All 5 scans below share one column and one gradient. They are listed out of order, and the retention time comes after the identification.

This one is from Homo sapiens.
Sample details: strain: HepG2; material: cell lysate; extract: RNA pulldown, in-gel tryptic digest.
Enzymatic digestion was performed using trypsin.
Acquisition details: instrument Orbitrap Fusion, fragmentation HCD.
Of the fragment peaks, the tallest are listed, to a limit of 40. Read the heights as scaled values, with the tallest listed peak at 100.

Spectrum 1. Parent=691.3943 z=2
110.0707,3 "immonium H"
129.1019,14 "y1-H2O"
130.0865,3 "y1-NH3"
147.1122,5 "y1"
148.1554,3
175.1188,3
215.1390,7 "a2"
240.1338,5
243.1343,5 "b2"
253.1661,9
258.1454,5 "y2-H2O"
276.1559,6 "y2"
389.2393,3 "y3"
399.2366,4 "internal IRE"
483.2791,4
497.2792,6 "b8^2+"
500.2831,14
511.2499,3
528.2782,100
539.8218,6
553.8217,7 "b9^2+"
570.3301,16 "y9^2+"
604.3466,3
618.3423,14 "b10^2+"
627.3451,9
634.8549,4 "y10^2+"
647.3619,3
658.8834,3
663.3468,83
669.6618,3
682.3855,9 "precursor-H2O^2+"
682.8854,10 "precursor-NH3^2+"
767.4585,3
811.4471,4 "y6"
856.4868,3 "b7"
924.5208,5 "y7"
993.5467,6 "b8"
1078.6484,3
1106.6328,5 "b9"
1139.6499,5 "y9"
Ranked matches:
1. LESKIREHLEK: almost certain, 99%
tR = 13.2 min

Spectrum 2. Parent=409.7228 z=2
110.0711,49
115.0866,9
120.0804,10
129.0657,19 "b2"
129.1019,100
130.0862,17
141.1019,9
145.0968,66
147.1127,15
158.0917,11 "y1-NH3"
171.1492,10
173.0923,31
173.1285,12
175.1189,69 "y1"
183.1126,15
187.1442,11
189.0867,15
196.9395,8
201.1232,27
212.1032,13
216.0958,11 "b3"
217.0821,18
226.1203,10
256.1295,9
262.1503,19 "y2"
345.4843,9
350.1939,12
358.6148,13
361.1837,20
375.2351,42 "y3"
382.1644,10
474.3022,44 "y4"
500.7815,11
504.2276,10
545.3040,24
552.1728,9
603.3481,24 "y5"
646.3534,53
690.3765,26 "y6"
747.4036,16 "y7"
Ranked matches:
1. AGSEVISR: almost certain, 99%
tR = 12.7 min

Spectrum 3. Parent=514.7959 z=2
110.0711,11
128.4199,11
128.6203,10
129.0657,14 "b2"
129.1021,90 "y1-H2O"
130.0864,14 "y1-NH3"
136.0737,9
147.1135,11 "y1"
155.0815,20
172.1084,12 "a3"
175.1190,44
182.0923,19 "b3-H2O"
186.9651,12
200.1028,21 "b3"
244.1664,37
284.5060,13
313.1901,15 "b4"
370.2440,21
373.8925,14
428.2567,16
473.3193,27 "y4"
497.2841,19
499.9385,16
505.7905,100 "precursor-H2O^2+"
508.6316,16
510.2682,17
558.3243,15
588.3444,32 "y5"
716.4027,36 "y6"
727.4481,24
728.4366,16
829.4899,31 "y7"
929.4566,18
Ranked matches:
1. GAAIQDGRLK: almost certain, 99%
tR = 13.8 min

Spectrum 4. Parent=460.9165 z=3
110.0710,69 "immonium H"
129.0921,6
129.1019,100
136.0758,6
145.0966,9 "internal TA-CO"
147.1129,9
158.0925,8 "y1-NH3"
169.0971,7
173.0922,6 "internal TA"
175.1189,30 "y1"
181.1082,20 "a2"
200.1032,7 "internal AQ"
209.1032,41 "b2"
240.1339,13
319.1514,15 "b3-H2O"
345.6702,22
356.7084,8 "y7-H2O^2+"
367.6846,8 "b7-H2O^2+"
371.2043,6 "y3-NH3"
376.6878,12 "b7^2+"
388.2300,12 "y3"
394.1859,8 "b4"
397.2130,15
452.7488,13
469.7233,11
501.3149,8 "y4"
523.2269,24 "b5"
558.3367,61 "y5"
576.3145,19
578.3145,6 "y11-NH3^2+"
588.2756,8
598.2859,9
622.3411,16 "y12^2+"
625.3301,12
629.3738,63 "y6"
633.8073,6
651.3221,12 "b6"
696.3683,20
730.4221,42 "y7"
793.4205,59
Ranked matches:
1. HAQGEKTAGINVR: almost certain, 99%
tR = 11.5 min

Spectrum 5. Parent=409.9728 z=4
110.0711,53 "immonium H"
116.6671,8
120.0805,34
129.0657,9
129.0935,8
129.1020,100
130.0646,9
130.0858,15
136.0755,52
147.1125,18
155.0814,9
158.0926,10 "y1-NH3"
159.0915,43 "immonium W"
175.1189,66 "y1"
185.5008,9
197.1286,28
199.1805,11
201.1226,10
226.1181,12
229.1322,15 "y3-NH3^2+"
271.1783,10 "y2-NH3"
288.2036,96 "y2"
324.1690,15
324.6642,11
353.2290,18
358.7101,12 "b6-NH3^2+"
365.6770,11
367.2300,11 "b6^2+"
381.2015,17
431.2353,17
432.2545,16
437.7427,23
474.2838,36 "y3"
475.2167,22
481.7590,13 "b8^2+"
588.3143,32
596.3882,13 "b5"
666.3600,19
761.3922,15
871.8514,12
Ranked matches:
1. KRTPLHNDNSWIR: almost certain, 99%
tR = 21.1 min